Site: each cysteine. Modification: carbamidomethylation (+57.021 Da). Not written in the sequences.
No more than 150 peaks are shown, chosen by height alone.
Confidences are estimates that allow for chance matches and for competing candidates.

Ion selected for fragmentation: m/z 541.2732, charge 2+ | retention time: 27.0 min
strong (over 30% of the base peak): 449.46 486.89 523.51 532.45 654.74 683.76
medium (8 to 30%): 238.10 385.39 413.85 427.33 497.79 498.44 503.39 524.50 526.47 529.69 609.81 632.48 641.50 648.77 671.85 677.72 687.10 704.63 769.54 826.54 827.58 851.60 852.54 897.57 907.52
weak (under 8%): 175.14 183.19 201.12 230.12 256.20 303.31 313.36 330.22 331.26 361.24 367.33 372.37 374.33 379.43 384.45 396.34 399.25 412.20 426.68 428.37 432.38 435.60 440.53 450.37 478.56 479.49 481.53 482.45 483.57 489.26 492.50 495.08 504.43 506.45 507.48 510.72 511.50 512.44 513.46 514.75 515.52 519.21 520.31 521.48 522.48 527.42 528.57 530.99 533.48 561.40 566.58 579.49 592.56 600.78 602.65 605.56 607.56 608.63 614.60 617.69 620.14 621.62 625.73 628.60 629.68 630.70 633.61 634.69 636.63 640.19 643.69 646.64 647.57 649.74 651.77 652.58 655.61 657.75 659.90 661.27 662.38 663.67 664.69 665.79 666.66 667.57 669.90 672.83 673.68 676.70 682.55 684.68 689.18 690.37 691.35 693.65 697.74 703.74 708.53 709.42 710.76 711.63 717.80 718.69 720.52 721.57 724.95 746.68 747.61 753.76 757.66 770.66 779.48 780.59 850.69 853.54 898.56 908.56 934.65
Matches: {"[Acetyl]-VGGGATTPSHR": 0.40}
Precursor neutral mass: 1080.532 Da
Marked peaks:
175.14: y1
399.25: y3
769.54: y7
385.39: y7^2+
826.54: y8
413.85: y8^2+
256.20: b3
313.36: b4
907.52: b10
238.10: b3-H2O
532.45: precursor-H2O^2+
827.58: y8 iso1
908.56: b10 iso1

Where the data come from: This one is from Mus musculus. Digestion of the proteins employed trypsin. Instrument: LTQ Orbitrap Velos. Fragment m/z values are accurate only to about 0.5.